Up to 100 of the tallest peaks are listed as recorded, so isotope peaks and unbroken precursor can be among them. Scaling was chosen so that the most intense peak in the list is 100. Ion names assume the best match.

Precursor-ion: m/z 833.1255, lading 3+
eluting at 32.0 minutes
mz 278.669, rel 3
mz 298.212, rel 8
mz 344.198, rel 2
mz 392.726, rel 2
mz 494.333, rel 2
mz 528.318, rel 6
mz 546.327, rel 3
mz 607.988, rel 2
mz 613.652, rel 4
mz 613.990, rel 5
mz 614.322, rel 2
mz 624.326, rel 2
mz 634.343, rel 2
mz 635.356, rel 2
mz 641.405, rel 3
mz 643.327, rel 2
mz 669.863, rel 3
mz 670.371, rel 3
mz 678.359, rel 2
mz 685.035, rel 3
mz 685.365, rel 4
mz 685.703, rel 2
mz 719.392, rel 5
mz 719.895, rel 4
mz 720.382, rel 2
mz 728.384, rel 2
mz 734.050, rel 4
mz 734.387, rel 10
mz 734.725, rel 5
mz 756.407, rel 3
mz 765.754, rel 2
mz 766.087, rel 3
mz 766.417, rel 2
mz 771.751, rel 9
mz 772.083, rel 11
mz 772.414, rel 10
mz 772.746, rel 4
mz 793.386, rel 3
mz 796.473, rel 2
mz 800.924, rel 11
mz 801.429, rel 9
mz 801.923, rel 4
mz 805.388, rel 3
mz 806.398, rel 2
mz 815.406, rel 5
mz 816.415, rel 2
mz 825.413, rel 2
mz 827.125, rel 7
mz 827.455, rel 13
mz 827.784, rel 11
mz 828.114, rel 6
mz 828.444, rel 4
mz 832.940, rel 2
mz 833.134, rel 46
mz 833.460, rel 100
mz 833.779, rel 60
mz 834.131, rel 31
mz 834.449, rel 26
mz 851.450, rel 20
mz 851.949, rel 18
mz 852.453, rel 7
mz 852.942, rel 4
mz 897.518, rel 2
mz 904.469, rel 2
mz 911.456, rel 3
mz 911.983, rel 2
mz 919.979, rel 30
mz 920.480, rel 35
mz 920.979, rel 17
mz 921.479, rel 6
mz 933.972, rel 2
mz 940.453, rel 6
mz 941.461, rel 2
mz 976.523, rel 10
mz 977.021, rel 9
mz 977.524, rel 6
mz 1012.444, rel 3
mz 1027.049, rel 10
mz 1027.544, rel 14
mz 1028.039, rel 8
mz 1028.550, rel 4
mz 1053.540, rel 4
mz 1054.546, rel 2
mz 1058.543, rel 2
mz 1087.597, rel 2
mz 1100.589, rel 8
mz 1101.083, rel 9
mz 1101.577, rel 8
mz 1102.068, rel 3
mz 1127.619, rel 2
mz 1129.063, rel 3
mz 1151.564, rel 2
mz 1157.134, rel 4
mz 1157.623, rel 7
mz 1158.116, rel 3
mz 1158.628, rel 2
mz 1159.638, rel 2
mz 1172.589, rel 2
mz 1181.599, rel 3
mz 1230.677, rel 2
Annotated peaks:
ion	m/z
y5^2+	278.67
y6 +E	685.37
y7^2+ +V	392.73
y12^2+	634.34
y13^2+ +A	669.86
y14^2+ +V	719.39
y15^2+ +Y	800.92
y16^2+ +T	851.45
y17^2+ +H	919.98
y18^2+ +I	976.52
y19^2+ +T	1027.05
y20^2+ +F	1100.59
y20^3+	734.05
y21^2+ +L	1157.13
y21^3+	771.75
b3 +AIL	298.21
b5 +FT	546.33
b7 +IH	796.47
b8 +T	897.52
b10 +YV	1159.64
b11 +A	1230.68
y10-18	1053.54
y17-17^2+	911.46
b5-18	528.32
b6-18	641.41
precursor-18^3+	827.13
precursor-17^3+	827.46
y14^2+ 13C	719.90
y20^3+ 13C	734.39
y20^3+ 13C2	734.73
y21^3+ 13C	772.08
y21^3+ 13C2	772.41
y21^3+ 13C3	772.75
y15^2+ 13C	801.43
y15^2+ 13C2	801.92
precursor-17^3+ 13C	827.78
precursor-17^3+ 13C2	828.11
precursor-17^3+ 13C3	828.44
y16^2+ 13C	851.95
y16^2+ 13C2	852.45
y17^2+ 13C	920.48
y17^2+ 13C2	920.98
y17^2+ 13C3	921.48
y18^2+ 13C	977.02
y18^2+ 13C2	977.52
y19^2+ 13C	1027.54
y19^2+ 13C2	1028.04
y19^2+ 13C3	1028.55
y10-18 13C	1054.55
y20^2+ 13C	1101.08
y20^2+ 13C2	1101.58
First choice: AILFTIHTYVAPVASEVEAPGRR (prob. 0.99)
Chemical formula: C114H181N31O32; Monoisotopic mass: 2496.3489 Da; Matched intensity: 51%; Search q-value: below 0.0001

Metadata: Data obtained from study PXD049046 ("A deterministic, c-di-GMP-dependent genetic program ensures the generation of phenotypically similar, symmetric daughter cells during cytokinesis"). Taxon: Myxococcus xanthus. Cells with biotin 100 µM and cephalexin 35 µg/ml for 4 h; RIPA lysis, streptavidin bead enrichment, on-bead trypsin digest, C18 desalting; nanoLC C18 40 min gradient, Orbitrap Exploris 480, data-dependent acquisition. Conditions of this sample: material: cells; treatment: biotin 100 µM and cephalexin 35 µg/ml; time: 4 h; medium: 1% CTT liquid medium; extract: streptavidin enrichment of biotinylated proteins, on-bead tryptic digest. Proteins were digested with trypsin. Setup: Orbitrap Exploris 480, HCD.